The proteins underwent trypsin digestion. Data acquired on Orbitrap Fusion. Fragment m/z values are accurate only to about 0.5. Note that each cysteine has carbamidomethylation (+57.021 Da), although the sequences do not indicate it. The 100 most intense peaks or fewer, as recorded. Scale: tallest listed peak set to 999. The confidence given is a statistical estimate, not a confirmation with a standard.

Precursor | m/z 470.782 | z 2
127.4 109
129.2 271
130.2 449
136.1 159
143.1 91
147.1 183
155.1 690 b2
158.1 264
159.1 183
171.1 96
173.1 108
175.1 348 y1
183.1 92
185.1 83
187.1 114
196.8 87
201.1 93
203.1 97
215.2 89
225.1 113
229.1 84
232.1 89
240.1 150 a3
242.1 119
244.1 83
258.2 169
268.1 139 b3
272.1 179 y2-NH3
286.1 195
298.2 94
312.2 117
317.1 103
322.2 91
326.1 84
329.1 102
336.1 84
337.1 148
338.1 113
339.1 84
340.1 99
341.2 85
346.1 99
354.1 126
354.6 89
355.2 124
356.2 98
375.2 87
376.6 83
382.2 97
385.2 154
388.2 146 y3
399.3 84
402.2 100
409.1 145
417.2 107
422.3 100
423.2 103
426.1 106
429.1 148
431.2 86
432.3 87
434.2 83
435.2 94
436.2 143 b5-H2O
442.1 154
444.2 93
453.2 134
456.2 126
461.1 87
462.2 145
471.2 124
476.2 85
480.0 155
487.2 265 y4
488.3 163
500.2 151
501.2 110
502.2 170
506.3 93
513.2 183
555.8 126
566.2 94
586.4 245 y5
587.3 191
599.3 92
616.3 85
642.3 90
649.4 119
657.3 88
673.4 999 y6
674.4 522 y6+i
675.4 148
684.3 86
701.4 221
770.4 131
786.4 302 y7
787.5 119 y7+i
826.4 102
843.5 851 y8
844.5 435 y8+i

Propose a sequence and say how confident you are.
PGISVVVNR (prob. 99%)

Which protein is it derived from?
Polysaccharide deacetylase (Tery_3931, Q10XR2), residues 163 to 171.